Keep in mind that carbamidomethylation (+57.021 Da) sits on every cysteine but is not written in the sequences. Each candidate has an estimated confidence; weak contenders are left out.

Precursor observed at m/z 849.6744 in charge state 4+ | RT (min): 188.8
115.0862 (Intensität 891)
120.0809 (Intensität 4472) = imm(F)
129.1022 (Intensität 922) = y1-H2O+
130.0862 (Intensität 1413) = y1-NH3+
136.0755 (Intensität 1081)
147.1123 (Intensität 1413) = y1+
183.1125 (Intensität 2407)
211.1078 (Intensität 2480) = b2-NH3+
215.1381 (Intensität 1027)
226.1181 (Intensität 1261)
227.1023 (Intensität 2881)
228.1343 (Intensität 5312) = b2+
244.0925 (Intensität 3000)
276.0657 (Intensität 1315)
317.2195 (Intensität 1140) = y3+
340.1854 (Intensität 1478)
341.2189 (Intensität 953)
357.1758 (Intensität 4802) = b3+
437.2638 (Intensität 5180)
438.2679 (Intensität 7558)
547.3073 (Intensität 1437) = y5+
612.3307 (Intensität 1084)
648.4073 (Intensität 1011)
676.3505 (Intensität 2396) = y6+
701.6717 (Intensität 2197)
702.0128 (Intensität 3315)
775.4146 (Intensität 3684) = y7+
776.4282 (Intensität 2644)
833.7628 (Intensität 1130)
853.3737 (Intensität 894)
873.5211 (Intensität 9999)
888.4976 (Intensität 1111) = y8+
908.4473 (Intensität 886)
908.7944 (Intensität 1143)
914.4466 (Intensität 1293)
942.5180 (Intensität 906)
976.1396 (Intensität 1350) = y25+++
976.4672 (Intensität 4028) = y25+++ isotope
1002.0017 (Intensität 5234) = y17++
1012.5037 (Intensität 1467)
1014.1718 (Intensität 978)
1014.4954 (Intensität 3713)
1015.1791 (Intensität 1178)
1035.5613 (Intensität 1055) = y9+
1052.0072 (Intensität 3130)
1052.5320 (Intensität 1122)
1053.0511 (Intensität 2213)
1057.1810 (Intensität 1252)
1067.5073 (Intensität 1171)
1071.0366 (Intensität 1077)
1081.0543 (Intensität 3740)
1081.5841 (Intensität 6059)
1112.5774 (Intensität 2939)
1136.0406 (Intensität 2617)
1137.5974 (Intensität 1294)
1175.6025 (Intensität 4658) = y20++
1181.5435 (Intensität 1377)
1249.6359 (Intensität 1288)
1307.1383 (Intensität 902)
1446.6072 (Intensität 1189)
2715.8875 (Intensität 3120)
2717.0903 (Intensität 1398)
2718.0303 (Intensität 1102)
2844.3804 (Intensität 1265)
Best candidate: LNELADQDFPLHPRENDQLDFIVETEGLK [high]
Elemental formula: C150H231N39O51
Calculated mass: 3394.6681 Da
Precursor mass error: +0.1 ppm
Bond coverage: 12 of 28
Neutral mass: 3394.668 Da

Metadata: The sample originates from Homo sapiens. Recorded for this sample: method: Q Exactive, LC-MS/MS. Digestion: trypsin. Fragmentation was carried out by HCD.